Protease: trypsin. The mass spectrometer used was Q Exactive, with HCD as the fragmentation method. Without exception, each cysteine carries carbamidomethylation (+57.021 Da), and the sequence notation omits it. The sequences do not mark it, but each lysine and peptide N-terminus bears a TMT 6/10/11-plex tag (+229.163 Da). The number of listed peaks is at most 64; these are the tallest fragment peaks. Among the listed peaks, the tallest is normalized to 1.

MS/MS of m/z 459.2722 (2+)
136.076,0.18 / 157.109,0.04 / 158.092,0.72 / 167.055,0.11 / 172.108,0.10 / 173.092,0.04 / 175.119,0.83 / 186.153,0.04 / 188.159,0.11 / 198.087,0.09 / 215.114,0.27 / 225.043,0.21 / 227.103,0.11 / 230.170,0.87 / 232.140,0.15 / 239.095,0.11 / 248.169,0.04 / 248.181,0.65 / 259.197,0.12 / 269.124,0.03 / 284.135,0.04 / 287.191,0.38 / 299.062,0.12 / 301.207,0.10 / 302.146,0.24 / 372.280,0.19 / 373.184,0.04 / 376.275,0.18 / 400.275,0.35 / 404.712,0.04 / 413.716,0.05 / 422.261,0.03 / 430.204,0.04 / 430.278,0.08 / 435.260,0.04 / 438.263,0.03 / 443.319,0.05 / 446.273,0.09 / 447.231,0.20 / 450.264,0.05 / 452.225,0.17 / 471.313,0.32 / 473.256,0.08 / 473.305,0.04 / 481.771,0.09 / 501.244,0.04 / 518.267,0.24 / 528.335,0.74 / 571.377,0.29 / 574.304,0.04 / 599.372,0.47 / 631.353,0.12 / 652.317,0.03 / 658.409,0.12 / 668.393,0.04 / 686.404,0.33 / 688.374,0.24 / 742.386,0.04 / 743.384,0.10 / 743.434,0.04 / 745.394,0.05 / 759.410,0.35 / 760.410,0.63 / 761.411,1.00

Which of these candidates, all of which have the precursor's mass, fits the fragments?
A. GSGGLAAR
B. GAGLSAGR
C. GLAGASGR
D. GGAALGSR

Answer: C, GLAGASGR. Compare the matched b and y ions: 5 for A, 7 for B, 11 for C and 5 for D.

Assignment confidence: 99%
Peaks accounted for: 175.119 = y1, 232.140 = y2, 447.231 = y5, 518.267 = y6, 631.353 = y7, 287.191 = b1, 400.275 = b2, 471.313 = b3, 528.335 = b4, 599.372 = b5, 686.404 = b6, 157.109 = y1-H2O, 158.092 = y1-NH3, 215.114 = y2-NH3, 302.146 = y3-NH3, 373.184 = y4-NH3, 430.204 = y5-NH3, 501.244 = y6-NH3, 668.393 = b6-H2O, 259.197 = a1, 372.280 = a2, 443.319 = a3, 571.377 = a5, 658.409 = a6, 450.264 = precursor-H2O²⁺, 230.170 = tag ion